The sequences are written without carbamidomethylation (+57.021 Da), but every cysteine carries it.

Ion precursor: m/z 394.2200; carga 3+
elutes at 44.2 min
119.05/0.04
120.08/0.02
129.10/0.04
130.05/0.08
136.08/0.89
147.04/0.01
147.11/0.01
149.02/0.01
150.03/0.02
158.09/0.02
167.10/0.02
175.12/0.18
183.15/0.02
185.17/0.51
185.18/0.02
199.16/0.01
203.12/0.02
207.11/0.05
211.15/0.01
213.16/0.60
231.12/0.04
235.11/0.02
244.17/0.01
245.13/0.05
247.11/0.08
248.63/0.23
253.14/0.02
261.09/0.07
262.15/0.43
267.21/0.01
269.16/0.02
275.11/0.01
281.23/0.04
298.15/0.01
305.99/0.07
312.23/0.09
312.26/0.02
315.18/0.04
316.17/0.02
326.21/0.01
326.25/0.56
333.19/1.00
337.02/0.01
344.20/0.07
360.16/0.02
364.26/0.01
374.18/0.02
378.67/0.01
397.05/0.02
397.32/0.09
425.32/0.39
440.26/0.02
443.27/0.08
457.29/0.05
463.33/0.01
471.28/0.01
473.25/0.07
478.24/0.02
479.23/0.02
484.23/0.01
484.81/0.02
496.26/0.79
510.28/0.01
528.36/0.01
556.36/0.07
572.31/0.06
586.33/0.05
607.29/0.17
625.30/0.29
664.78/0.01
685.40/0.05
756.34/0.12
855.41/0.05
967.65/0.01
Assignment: IVIVMEYASR
Match confidence: 99%
Formula: C53H89N13O15S
Calculated monoisotopic mass: 1179.6322 Da
Mass error: +5.1 ppm
Intensity explained: 87%
Bonds covered: 8 of 9
From protein: NUAK family SNF1-like kinase 2 (NUAK2, Q9H093)
Protein positions: 125-134
Neutral mass: 1179.638 Da
Residues the ladder does not order: I1-V2
Identified fragments:
y(1) 175.12
y(2) 262.15
y(3) 333.19
y(3)(2+) 167.10
y(4) 496.26
y(4)(2+) 248.63
y(5) 625.30
y(6) 756.34
y(6)(2+) 378.67
y(7) 855.41
b(2) 213.16
b(3) 326.25
b(4) 425.32
b(5) 556.36
b(6) 685.40
y(1)-NH3 158.09
y(2)-NH3 245.13
y(3)-H2O 315.18
y(3)-NH3 316.17
y(4)-H2O 478.24
y(4)-NH3 479.23
y(5)-H2O 607.29
a(2) 185.17
a(4) 397.32
a(5) 528.36
internal-VM-CO 203.12
internal-YA-CO 207.11
internal-VM 231.12
internal-YA 235.11
internal-ME 261.09
internal-IVM 344.20
internal-VME 360.16
internal-VIVM 443.27
internal-IVME 473.25
Y immonium 136.08

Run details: This sample is of Homo sapiens origin. Digestion enzyme: trypsin. The technique used to fragment the peptides was HCD.